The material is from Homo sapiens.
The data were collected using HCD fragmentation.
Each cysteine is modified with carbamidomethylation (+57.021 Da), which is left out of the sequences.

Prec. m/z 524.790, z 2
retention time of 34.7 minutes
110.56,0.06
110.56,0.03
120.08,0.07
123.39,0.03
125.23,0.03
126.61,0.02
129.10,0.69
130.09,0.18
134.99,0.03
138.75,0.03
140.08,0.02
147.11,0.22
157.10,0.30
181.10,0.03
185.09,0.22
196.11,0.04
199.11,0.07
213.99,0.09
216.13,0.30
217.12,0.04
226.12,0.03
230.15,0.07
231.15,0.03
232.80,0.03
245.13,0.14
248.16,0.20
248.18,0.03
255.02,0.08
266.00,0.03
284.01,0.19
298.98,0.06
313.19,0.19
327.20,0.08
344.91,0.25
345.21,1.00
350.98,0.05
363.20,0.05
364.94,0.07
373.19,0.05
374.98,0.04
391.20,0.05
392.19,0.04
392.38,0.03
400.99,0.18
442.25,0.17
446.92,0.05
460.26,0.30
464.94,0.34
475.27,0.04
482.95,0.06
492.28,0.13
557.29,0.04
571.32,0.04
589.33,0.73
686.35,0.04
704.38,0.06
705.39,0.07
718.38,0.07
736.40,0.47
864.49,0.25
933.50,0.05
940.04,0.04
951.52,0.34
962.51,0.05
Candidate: PSKFPFPTK (90%)
Chemical formula: C52H77N11O12; Calculated monoisotopic mass: 1047.5753 Da; Bond coverage: 8 of 8
Peak annotations:
110.56,0.06 (n/a)
110.56,0.03 (n/a)
120.08,0.07 (immonium F)
123.39,0.03 (n/a)
125.23,0.03 (n/a)
126.61,0.02 (n/a)
129.10,0.69 (y1-18)
130.09,0.18 (y1-17)
134.99,0.03 (n/a)
138.75,0.03 (n/a)
140.08,0.02 (n/a)
147.11,0.22 (y1)
157.10,0.30 (a2)
181.10,0.03 (internal-PT-18)
185.09,0.22 (b2)
196.11,0.04 (n/a)
199.11,0.07 (internal-PT)
213.99,0.09 (n/a)
216.13,0.30 (internal-SK)
217.12,0.04 (n/a)
226.12,0.03 (n/a)
230.15,0.07 (y2-18)
231.15,0.03 (n/a)
232.80,0.03 (n/a)
245.13,0.14 (internal-FP)
248.16,0.20 (y2)
248.18,0.03 (n/a)
255.02,0.08 (n/a)
266.00,0.03 (n/a)
284.01,0.19 (n/a)
298.98,0.06 (n/a)
313.19,0.19 (b3)
327.20,0.08 (y3-18)
344.91,0.25 (n/a)
345.21,1.00 (y3)
350.98,0.05 (n/a)
363.20,0.05 (internal-SKF)
364.94,0.07 (n/a)
373.19,0.05 (n/a)
374.98,0.04 (n/a)
391.20,0.05 (n/a)
392.19,0.04 (internal-FPF)
392.38,0.03 (n/a)
400.99,0.18 (n/a)
442.25,0.17 (n/a)
446.92,0.05 (n/a)
460.26,0.30 (b4)
464.94,0.34 (n/a)
475.27,0.04 (n/a)
482.95,0.06 (n/a)
492.28,0.13 (y4)
557.29,0.04 (n/a)
571.32,0.04 (y5-18)
589.33,0.73 (y5)
686.35,0.04 (b6-18)
704.38,0.06 (b6)
705.39,0.07 (n/a)
718.38,0.07 (y6-18)
736.40,0.47 (y6)
864.49,0.25 (y7)
933.50,0.05 (y8-18)
940.04,0.04 (n/a)
951.52,0.34 (y8)
962.51,0.05 (n/a)